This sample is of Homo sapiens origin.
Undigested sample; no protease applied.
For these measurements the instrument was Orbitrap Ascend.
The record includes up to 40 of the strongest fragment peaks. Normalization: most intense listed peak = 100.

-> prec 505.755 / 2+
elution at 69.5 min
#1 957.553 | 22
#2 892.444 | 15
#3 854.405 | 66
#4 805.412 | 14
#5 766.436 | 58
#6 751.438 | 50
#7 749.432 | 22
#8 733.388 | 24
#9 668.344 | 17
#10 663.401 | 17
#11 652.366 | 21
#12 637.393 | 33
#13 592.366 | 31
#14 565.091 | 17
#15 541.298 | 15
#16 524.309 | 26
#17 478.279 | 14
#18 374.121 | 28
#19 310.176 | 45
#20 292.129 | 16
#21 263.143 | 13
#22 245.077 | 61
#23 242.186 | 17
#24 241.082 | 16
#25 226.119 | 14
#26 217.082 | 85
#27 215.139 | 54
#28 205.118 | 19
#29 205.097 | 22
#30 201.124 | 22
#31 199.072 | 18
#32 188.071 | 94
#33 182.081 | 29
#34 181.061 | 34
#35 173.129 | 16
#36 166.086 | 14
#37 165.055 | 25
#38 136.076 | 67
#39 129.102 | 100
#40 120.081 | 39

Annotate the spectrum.
182.081 is y1 | 310.176 is y2 | 524.309 is y4 | 637.393 is y5 | 766.436 is y6 | 245.077 is b2 | 374.121 is b3 | 217.082 is a2 | 136.076 is Y immonium

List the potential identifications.
DEELTLKY
Estimated confidence: 99%

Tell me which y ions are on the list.
y1, y2, y4, y5 and y6.

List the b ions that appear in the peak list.
b2 and b3.

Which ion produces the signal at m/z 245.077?
It is b2 at m/z 245.077: the first 2 residues (DE), charge 1+.

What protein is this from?
Presenilin-1 (PSEN1, P49768), residues 70 to 77.